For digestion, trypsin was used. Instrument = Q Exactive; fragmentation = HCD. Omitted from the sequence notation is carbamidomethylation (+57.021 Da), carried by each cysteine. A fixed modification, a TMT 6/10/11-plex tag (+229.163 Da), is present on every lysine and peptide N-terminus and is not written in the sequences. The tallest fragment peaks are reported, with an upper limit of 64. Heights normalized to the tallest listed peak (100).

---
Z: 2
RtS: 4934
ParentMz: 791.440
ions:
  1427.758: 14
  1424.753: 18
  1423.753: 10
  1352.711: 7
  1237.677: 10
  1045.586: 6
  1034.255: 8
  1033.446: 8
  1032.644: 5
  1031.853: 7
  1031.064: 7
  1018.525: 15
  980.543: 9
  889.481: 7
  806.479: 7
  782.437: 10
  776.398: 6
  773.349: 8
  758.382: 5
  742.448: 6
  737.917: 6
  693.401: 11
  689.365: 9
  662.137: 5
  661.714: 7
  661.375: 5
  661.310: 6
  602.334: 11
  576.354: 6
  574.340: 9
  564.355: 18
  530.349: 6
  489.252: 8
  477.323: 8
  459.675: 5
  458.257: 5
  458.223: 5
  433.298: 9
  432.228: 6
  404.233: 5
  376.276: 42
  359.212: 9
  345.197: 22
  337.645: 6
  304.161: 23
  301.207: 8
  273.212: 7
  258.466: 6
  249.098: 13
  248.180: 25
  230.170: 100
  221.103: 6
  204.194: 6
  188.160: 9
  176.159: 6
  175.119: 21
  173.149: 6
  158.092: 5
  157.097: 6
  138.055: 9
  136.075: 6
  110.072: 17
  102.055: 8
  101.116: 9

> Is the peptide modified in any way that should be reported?
No, there is none to report.

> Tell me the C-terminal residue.
K (lysine).

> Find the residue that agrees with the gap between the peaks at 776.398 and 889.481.
The gap amounts to 113.083; the matching residue is leucine or isoleucine (L/I) at residue mass 113.084.

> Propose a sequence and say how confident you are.
* DSGLSSLESTK: almost certain, 99%

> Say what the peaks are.
102.055 = immonium E, 230.170 = whole tag, 345.197 = b1, 376.276 = y1, 404.233 = a2, 432.228 = b2, 477.323 = y2, 489.252 = b3, 564.355 = y3, 574.340 = a4, 602.334 = b4, 661.375 = a5, 689.365 = b5, 693.401 = y4, 758.382 = b6-H2O, 776.398 = b6, 782.437 = precursor-H2O^2, 806.479 = y5, 889.481 = b7, 980.543 = y7, 1018.525 = b8, 1237.677 = y10

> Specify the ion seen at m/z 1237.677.
The peak at m/z 1237.677 comes from y10, that is, the last 10 residues (SGLSSLESTK), charge 1+.